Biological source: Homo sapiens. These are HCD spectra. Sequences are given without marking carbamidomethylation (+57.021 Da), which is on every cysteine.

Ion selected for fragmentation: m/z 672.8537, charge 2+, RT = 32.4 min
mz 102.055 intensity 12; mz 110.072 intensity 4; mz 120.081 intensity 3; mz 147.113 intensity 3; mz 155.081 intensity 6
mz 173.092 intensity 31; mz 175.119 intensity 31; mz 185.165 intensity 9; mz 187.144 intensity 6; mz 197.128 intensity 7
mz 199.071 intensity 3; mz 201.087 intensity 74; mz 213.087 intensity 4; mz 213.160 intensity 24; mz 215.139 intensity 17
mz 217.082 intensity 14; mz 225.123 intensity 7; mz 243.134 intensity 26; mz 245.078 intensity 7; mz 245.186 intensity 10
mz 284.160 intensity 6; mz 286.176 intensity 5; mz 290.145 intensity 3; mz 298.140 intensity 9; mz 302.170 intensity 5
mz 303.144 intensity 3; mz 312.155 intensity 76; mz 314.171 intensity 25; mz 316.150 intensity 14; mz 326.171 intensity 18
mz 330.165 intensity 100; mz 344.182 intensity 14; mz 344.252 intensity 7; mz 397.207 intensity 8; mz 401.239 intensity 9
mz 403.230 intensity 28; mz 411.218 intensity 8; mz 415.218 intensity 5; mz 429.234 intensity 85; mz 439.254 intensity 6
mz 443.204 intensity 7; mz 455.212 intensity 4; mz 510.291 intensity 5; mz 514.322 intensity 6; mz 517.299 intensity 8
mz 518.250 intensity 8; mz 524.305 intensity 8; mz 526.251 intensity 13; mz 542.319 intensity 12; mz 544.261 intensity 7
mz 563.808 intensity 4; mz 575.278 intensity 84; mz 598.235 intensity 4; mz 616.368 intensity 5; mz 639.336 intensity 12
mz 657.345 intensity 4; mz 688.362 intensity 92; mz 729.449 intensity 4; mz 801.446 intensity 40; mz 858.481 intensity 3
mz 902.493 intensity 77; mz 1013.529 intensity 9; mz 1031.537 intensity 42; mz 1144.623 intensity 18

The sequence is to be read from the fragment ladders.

The precursor at m/z 672.8537 with charge 2+ has a neutral mass of 1343.693 Da.

Here is the y series, read from the C-terminus and starting from water plus a proton (19.018):
y1 175.119: +156.101 = R
y2 290.145: +115.026 = D
y3 403.230: +113.085 = L/I
y5 575.278: +172.048 = maybe D + G; order not shown
y6 688.362: +113.084 = L/I
y7 801.446: +113.084 = L/I
y8 902.493: +101.047 = T
y9 1031.537: +129.044 = E
y10 1144.623: +113.086 = L/I
From the final y ion to the full peptide (MH+): 200.08 = maybe A + E; order not shown

b series from the N-terminal end, starting value H+ (1.007):
b2 201.087: +200.080 = maybe A + E; order not shown
b3 314.171: +113.084 = L/I
b5 544.261: +230.090 = maybe E + T, or M + V; order not shown
b6 657.345: +113.084 = L/I

Putting the steps together: (200.080 Da)LETLL(172.048 Da)LDR. This is not a full sequence. I and L are not distinguished.

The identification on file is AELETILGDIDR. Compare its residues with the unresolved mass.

Gap 200.080 -> AE (200.080)
Gap 172.048 -> GD (172.048)
The peptide's calculated mass is 1343.693 Da.

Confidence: almost certain, 99%
Explained peaks: 175.119 [y1]; 290.145 [y2]; 403.230 [y3]; 575.278 [y5]; 688.362 [y6]; 801.446 [y7]; 902.493 [y8]; 1031.537 [y9]; 1144.623 [y10]; 201.087 [b2]; 314.171 [b3]; 544.261 [b5]; 657.345 [b6]; 1013.529 [y9-18]; 563.808 [y10-18^2+]; 526.251 [b5-18]; 639.336 [b6-18]; 173.092 [a2]; 286.176 [a3]; 187.144 [int TI-28]; 197.128 [int TI-18]; 215.139 [int TI]; 225.123 [int EL-18]; 243.134 [int EL]; 326.171 [int LET-18]; 344.182 [int LET]; 102.055 [immonium E]